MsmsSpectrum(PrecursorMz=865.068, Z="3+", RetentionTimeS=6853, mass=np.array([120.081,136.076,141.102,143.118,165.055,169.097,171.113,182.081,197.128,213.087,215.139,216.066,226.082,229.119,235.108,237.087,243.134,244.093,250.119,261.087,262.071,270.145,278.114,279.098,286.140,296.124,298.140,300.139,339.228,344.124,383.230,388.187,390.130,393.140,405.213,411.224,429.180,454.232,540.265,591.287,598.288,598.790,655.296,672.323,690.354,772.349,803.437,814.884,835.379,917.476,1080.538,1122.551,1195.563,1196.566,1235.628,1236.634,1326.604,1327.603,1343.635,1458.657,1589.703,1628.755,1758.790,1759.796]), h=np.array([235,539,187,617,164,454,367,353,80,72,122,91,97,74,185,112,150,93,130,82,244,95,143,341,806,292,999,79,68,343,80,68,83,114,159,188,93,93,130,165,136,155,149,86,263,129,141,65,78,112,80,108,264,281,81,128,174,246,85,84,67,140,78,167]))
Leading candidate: GLDFPDIQHVINYDMPAEIENY
Posterior probability: 90%
Not ruled out: none close
PTMs: none | Molecular formula: C117H169N27O38S | Calculated monoisotopic mass: 2592.1843 Da | Share of listed intensity explained: 53% | Bonds covered: 7 of 21 | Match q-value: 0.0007 | Observed mass: 2592.182 Da | Termini: one end was not made by the enzyme | Stretches of unproven order: G1-L2, F4-V10, N12-M15, P16-E20
Interpreted peaks: y1 (182.08), y2 (296.12), y7 (835.38), b2 (171.11), b3 (286.14), b10 (1122.55), b11 (1235.63), b15 (1758.79), y2-H2O (278.11), y2-NH3 (279.10), a2 (143.12), int(PAE) (298.14), int(MPA) (300.14), int(DMP) (344.12), int(NYD) (393.14), int(PAEI) (411.22), int(MPAE) (429.18), int(PAEIE) (540.27), int(PDIQH) (591.29), int(PDIQHV) (690.35), immonium F (120.08), immonium Y (136.08)

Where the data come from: The biological material was derived from Arabidopsis thaliana. Sample conditions: genotype: DCS2 overexpression (YFP tag); treatment: immunoprecipitation bait DCS2 (YFP tag). Peptides were generated by digestion with trypsin. Note that the data were acquired on Orbitrap Fusion with HCD fragmentation.